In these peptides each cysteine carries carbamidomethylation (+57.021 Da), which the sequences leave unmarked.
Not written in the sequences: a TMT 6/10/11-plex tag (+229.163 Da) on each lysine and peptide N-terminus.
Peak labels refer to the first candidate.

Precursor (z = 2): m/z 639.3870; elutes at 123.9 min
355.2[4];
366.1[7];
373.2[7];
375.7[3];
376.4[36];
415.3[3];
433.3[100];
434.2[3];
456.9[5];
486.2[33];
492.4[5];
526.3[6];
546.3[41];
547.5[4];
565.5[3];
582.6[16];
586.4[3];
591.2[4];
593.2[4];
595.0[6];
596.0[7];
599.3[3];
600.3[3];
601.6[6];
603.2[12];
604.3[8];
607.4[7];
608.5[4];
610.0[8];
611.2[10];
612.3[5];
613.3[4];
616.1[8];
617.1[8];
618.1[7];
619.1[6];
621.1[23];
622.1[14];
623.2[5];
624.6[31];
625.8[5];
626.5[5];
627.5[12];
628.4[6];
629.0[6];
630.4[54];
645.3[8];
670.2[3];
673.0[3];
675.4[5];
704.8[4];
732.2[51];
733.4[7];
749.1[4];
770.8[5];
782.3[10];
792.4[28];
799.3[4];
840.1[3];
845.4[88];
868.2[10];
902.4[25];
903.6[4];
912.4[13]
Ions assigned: y2+ = 433.3 | b5+ = 845.4 | prec-H2O++ = 630.4 | b4+ = 732.2 | y3+ = 546.3 | y1+ = 376.4 | b6+ = 902.4 | b3+ = 604.3 | b4+ 13C = 733.4 | y3+ 13C = 547.5 | y2-H2O+ = 415.3 | y2+ 13C = 434.2
Putative IDs:
- M[Oxidation]VQQLGK (likely, 75%)
- anything else (long shot, 25%)

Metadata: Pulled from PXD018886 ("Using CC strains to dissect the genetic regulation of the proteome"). Sample species: Mus musculus. Experimental condition: material: liver; strain: Collaborative Cross inbred strains (mixed); mixed: 10 Collaborative Cross mice of both sexes plus pooled reference channel. Proteolytic enzyme: trypsin. Instrument: Orbitrap Fusion Lumos, CID. Low-resolution MS/MS; allow 0.5 m/z on fragment masses.